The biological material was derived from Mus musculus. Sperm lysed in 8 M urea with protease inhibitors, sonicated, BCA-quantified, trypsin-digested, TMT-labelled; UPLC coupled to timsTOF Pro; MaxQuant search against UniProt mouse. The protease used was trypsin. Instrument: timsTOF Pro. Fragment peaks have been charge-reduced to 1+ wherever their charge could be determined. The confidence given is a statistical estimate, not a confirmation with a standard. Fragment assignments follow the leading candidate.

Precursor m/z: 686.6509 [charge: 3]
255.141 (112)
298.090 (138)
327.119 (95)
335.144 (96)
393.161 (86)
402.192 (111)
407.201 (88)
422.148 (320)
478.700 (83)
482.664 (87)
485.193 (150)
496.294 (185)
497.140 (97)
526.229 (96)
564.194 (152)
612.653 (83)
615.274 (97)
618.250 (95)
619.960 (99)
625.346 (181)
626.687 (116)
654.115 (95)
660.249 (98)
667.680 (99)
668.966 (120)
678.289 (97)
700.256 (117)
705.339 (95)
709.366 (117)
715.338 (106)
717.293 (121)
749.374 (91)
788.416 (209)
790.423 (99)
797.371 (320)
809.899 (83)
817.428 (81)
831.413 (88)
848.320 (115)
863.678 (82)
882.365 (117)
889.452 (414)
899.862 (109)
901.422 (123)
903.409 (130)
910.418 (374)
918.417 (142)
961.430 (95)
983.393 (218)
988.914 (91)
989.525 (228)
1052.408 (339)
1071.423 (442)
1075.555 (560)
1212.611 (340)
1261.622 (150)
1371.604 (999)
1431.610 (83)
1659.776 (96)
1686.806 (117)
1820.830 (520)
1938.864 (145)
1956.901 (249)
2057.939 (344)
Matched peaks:
496.294,y4
625.346,y5 +E
788.416,y6 +Y
889.452,y7 +T
1075.555,y9 +SV
1212.611,y10 +H
1659.776,y13 +FNW
910.418,y14(2+) +C(+57.02)
1956.901,y15 +H
660.249,b5
983.393,b7 +WH
717.293,b11(2+)
901.422,y14-H2O(2+)
1938.864,y15-H2O
1052.408,b8-H2O
2057.939,precursor
422.148,internal C(+57.02)FN
Peptide call: THC(+57.02)FNWHSVTYEHALR [almost certain, 99%]
Chemical formula: C92H128N28O25S
Intensity explained: 38%
Bond coverage: 10 of 15
From protein: Legumain (Lgmn, O89017)
Organism: Mus musculus
Order not shown by the fragments: F4-N5, S8-V9, H13-R16